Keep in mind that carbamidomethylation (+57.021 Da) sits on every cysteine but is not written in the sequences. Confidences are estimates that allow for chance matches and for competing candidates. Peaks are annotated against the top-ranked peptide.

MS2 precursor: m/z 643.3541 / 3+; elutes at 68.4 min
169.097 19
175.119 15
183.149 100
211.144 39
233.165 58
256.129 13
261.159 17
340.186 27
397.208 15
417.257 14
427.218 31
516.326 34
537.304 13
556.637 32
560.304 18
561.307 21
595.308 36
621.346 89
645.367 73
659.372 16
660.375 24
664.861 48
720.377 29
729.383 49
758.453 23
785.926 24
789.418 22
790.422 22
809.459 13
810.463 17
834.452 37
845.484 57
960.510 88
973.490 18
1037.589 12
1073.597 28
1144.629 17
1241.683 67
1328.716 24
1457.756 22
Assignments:
175.119 y1
417.257 y3
516.326 y4
645.367 y5
758.453 y6
845.484 y7
960.510 y8
1073.597 y9
537.304 y9^2
1144.629 y10
1241.683 y11
621.346 y11^2
1328.716 y12
664.861 y12^2
1457.756 y13
729.383 y13^2
785.926 y14^2
834.452 y15^2
556.637 y15^3
261.159 b2
720.377 y13-H2O^2
233.165 a2
169.097 int(PA)
183.149 int(PI-CO)
211.144 int(PI)
256.129 int(SPA)
340.186 int(PIE)
397.208 int(PAID)
427.218 int(PIES)
595.308 int(PIESPA)
Sequences that fit:
#1 IFPIESPAIDSIEVNKR (almost certain, 99%)
PTMs: none
Intensity explained: 86%
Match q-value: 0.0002

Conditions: The analysed material came from Segatella baroniae B14. The sample: strain: B14; material: cells; medium: M2-B. The digestion used trypsin. Setup: Q Exactive HF, HCD.